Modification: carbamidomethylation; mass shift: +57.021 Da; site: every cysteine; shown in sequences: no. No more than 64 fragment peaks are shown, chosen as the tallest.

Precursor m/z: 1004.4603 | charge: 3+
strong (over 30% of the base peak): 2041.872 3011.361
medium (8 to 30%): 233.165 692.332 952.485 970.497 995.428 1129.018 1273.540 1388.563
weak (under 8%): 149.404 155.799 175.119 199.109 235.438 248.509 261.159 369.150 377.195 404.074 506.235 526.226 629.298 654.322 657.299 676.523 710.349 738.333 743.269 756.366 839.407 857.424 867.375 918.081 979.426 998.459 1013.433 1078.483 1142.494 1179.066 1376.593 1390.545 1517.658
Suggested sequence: FLSN(+0.98)GHVTIPGQQDKDMFQETMEAMR
Match probability: 90%
Runners-up: none in contention
Modifications: deamidation on N4 | Chemical formula: C128H199N35O43S3 | Precursor error: -1.1 ppm | Share of listed intensity explained: 83% | Cleavages seen: 14 of 25 | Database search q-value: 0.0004 | From protein: Myosin-9 (MYH9, P35579) | Measured neutral mass: 3010.359 Da | Residues the ladder does not order: F1-L2, S3-H6, P10-K15, T21-M22, A24-M25
Annotation:
y1: 175.12
a2: 233.17
b2: 261.16
y3: 377.20
y4: 506.24
int. PGQQD: 526.23
int. PGQQDK: 654.32
b6: 657.30
y6: 738.33
b7: 756.37
b8-H2O: 839.41
b8: 857.42
y7: 867.38
b9-H2O: 952.49
b9: 970.50
y8: 995.43
prec-H2O^3+: 998.46
b20-NH3^2+: 1129.02
y9: 1142.49
y10: 1273.54
y11: 1388.56
y17: 2041.87
prec: 3011.36

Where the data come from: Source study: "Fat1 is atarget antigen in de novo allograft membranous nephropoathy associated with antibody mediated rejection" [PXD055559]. Sampled organism(s): Homo sapiens. Conditions of this sample: material: kidney allograft glomeruli (laser-microdissected, FFPE). Enzyme used for proteolysis: trypsin. Note that the instrument was Q Exactive.